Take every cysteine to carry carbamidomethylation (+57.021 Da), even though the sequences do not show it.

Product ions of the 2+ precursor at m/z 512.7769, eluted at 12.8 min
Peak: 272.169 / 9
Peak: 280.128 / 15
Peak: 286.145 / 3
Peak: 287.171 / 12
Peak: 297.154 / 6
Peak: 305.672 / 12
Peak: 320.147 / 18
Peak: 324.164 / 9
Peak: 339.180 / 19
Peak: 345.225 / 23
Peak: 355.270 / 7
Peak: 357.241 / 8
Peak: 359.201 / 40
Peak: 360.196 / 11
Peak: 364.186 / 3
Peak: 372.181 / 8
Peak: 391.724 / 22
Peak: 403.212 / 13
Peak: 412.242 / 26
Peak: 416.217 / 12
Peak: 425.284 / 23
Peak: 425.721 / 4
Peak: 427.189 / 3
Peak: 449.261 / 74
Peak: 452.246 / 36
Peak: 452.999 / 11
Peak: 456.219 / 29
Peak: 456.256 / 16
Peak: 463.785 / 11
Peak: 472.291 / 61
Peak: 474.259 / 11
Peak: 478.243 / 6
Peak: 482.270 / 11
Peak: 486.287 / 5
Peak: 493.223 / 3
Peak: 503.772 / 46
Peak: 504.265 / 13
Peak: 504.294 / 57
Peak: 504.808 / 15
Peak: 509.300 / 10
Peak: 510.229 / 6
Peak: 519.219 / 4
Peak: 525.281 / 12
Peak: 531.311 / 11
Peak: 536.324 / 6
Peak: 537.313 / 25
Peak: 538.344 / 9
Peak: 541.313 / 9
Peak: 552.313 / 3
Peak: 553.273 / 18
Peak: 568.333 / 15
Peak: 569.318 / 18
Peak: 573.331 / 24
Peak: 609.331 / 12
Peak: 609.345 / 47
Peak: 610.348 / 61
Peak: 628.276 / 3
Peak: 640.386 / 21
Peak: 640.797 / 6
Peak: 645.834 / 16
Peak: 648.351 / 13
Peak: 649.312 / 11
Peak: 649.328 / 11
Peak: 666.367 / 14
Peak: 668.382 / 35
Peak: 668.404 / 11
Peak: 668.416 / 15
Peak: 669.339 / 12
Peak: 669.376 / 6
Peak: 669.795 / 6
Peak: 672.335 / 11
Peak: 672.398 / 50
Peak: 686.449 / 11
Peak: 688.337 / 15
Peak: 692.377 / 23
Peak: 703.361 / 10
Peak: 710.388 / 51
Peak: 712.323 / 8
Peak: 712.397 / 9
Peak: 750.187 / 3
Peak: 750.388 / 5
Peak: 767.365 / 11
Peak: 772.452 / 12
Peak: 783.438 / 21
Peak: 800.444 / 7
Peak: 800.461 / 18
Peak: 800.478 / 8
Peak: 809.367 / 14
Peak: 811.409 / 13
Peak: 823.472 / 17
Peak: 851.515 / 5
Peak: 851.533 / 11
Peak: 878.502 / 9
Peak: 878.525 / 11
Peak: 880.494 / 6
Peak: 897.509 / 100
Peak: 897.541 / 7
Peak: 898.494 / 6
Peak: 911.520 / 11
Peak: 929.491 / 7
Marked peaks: 272.169: y2, 359.201: y3, 472.291: y4, 609.345: y5, 710.388: y6, 823.472: y7, 412.242: y7++, 416.217: b4, 553.273: b5, 666.367: b6, 425.721: b8++, 692.377: y6-H2O, 297.154: b3-H2O, 648.351: b6-H2O, 649.328: b6-NH3, 287.171: a3, 503.772: parent-H2O++, 504.265: parent-NH3++
Call: NSLTHISPR (0.99)
Modifications: none
Chemical formula: C43H73N15O14
Calculated monoisotopic mass: 1023.5461 Da
Share of listed intensity explained: 25%
Cleavages seen: 7 of 8
Protein: Leucine-rich repeat-containing protein 15 (LRRC15, Q8TF66)
Stretches of unproven order: N1-S2

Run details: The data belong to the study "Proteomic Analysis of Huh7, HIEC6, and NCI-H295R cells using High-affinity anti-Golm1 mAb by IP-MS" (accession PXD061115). Derived from Homo sapiens. Conditions of this sample: strain: HIEC-6; treatment: control IgG pull-down; extract: immunoprecipitation. Peptides were produced with trypsin as the protease. The instrument used was Bruker Daltonics timsTOF series.